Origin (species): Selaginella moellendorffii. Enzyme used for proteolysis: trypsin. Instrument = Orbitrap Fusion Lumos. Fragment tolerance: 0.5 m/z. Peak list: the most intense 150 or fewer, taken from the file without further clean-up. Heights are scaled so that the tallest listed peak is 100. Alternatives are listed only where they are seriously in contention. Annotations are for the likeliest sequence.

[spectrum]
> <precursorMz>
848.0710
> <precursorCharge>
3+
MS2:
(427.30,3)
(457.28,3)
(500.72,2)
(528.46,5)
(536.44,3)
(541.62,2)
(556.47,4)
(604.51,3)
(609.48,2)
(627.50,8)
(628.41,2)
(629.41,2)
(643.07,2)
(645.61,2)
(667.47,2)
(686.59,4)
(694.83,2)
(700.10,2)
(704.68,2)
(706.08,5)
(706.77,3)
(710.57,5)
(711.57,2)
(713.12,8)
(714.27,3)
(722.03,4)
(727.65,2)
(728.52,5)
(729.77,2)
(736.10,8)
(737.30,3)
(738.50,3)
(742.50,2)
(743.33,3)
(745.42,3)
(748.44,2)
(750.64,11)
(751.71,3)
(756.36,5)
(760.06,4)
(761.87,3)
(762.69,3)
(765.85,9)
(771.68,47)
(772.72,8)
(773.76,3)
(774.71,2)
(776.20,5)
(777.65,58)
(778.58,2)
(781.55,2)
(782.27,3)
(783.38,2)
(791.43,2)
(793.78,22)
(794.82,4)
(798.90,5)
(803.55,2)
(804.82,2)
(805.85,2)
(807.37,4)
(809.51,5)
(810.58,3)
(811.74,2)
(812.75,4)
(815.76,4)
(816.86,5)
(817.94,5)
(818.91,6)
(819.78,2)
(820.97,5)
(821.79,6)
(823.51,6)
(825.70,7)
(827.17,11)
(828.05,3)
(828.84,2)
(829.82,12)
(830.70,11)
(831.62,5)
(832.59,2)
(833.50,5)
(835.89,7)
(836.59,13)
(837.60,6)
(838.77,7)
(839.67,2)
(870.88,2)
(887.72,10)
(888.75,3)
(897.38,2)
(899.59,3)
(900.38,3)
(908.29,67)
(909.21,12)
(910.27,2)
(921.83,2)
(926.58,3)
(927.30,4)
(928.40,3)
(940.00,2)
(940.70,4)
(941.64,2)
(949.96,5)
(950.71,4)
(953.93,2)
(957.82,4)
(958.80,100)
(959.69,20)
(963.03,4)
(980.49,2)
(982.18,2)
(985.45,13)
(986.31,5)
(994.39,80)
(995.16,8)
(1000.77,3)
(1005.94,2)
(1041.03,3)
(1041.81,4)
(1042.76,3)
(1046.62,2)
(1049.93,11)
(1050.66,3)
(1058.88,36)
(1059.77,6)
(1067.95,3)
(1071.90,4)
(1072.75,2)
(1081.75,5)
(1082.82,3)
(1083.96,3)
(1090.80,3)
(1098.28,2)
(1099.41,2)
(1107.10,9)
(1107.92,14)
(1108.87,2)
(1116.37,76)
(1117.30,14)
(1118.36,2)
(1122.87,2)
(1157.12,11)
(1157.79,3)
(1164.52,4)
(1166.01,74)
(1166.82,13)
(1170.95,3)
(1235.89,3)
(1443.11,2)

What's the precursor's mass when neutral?
2541.191 Da, where the mass equals 3 times (m/z − 1.00728).

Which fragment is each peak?
958.80: y17(2+) | 994.39: y18(2+) | 1116.37: y20(2+) | 1166.01: y21(2+) | 908.29: y16(2+) | 777.65: y21(3+) | 1058.88: y19(2+) | 793.78: y14(2+) | 985.45: y18-NH3(2+) or y18-H2O(2+) | 1049.93: y19-NH3(2+) or y19-H2O(2+) | 1107.10: y20-H2O(2+) | 627.50: b6 | 427.30: b4 | 628.41: b6 13C

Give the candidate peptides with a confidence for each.
LVVDEATNDDNSVVALHPETM[Oxidation]EK
ID confidence: 99%
Next best: n/a

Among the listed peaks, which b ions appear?
b4 and b6.